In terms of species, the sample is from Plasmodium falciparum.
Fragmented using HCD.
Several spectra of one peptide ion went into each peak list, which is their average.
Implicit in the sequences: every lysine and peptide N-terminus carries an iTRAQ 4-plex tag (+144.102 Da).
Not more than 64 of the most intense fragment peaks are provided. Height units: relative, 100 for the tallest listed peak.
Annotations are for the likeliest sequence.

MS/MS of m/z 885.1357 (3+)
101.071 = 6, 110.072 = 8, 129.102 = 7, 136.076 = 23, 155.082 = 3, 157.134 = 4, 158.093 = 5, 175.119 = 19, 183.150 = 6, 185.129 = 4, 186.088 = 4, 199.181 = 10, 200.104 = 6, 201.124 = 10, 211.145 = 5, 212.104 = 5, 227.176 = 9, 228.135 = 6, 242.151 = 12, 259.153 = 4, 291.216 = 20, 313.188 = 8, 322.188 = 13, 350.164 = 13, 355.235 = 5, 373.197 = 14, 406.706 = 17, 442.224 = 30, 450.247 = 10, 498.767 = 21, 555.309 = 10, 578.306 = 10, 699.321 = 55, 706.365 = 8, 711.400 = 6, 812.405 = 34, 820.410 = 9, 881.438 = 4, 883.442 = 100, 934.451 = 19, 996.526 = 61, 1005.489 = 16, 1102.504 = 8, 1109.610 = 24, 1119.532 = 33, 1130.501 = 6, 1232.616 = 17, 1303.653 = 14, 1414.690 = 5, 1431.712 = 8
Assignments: 175.119 y1 +R, 322.188 y2 +F, 450.247 y3 +Q, 578.306 y4 +Q, 706.365 y5 +Q, 820.410 y6 +N, 934.451 y7 +N, 1005.489 y8 +A, 1119.532 y9 +N, 1232.616 y10 +I, 1303.653 y11 +A, 1431.712 y12 +Q, 259.153 b1 +N, 373.197 b2 +N, 699.321 b5 +PND, 812.405 b6 +I, 883.442 b7 +A, 996.526 b8 +I, 1109.610 b9 +L, 158.093 y1-NH3, 1102.504 y9-NH3, 1414.690 y12-NH3, 157.134 int. IA-CO, 185.129 int. IA, 186.088 int. NA, 199.181 int. IL-CO, 200.104 int. QA, 212.104 int. NP, 227.176 int. IL, 228.135 int. IN, 242.151 int. IQ, 313.188 int. IQA, 355.235 int. LIQ, 101.071 imm Q
First choice: NNPNDIAILIQAINANNQQQFR (firm)
Chemical formula: C111[13C]3H185N36[15N]O36 | Theoretical neutral mass: 2652.3854 Da | Intensity explained: 75% | Stretches of unproven order: P3-D5